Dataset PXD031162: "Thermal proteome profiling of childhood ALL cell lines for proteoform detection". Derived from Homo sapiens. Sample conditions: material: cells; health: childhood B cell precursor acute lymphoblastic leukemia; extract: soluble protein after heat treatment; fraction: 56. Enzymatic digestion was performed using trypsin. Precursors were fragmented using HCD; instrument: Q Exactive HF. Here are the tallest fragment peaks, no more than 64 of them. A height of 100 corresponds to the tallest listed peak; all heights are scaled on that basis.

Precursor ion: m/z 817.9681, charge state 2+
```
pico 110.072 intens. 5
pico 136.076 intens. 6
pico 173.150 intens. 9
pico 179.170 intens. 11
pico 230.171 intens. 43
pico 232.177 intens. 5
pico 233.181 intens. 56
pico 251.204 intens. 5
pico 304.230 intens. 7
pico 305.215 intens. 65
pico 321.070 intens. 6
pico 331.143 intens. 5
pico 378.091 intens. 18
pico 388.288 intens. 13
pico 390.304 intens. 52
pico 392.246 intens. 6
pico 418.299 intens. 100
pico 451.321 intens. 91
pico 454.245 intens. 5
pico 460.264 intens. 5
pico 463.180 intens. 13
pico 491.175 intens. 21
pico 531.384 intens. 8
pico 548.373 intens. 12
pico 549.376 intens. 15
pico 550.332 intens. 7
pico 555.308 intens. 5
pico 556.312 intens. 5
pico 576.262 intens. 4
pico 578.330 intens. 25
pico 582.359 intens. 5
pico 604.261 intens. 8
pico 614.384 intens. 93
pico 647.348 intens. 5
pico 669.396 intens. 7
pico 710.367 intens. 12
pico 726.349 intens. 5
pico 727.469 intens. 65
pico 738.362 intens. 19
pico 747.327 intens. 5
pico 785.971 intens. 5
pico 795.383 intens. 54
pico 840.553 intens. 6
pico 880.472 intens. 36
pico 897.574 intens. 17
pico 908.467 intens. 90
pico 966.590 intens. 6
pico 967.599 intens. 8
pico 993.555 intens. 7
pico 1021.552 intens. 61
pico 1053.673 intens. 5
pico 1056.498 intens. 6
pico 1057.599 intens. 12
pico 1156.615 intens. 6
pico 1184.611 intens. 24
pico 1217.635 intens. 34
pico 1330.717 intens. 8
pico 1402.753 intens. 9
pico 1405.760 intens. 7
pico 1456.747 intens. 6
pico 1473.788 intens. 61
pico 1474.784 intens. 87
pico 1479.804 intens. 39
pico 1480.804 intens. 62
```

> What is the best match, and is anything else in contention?
[+304.2071]-IC[+57.0215]C[+57.0215]GIIYK[+304.2071]
Certainty: 0.99

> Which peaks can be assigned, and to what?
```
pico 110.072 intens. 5 [?]
pico 136.076 intens. 6 [Imm-Y]
pico 173.150 intens. 9 [?]
pico 179.170 intens. 11 [?]
pico 230.171 intens. 43 [?]
pico 232.177 intens. 5 [?]
pico 233.181 intens. 56 [?]
pico 251.204 intens. 5 [?]
pico 304.230 intens. 7 [?]
pico 305.215 intens. 65 [tag ion]
pico 321.070 intens. 6 [internal C[+57.0215]C[+57.0215]]
pico 331.143 intens. 5 [internal C[+57.0215]GI]
pico 378.091 intens. 18 [internal C[+57.0215]C[+57.0215]G]
pico 388.288 intens. 13 [?]
pico 390.304 intens. 52 [a1]
pico 392.246 intens. 6 [?]
pico 418.299 intens. 100 [b1]
pico 451.321 intens. 91 [y1]
pico 454.245 intens. 5 [?]
pico 460.264 intens. 5 [?]
pico 463.180 intens. 13 [?]
pico 491.175 intens. 21 [internal C[+57.0215]C[+57.0215]GI]
pico 531.384 intens. 8 [?]
pico 548.373 intens. 12 [?]
pico 549.376 intens. 15 [?]
pico 550.332 intens. 7 [a2]
pico 555.308 intens. 5 [?]
pico 556.312 intens. 5 [?]
pico 576.262 intens. 4 [?]
pico 578.330 intens. 25 [b2]
pico 582.359 intens. 5 [?]
pico 604.261 intens. 8 [?]
pico 614.384 intens. 93 [y2]
pico 647.348 intens. 5 [?]
pico 669.396 intens. 7 [?]
pico 710.367 intens. 12 [a3]
pico 726.349 intens. 5 [?]
pico 727.469 intens. 65 [y3]
pico 738.362 intens. 19 [b3]
pico 747.327 intens. 5 [?]
pico 785.971 intens. 5 [?]
pico 795.383 intens. 54 [b4]
pico 840.553 intens. 6 [y4]
pico 880.472 intens. 36 [a5]
pico 897.574 intens. 17 [y5]
pico 908.467 intens. 90 [b5]
pico 966.590 intens. 6 [?]
pico 967.599 intens. 8 [?]
pico 993.555 intens. 7 [a6]
pico 1021.552 intens. 61 [b6]
pico 1053.673 intens. 5 [?]
pico 1056.498 intens. 6 [?]
pico 1057.599 intens. 12 [y6]
pico 1156.615 intens. 6 [a7]
pico 1184.611 intens. 24 [b7]
pico 1217.635 intens. 34 [y7]
pico 1330.717 intens. 8 [?]
pico 1402.753 intens. 9 [?]
pico 1405.760 intens. 7 [?]
pico 1456.747 intens. 6 [?]
pico 1473.788 intens. 61 [?]
pico 1474.784 intens. 87 [?]
pico 1479.804 intens. 39 [?]
pico 1480.804 intens. 62 [?]
```

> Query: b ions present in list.
b1, b2, b3, b4, b5, b6 and b7.

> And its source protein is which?
SIN3-HDAC complex-associated factor (SINHCAF, Q9NP50), residues 172 to 179.

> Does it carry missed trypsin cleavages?
None were missed.

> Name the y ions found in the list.
y1, y2, y3, y4, y5, y6 and y7.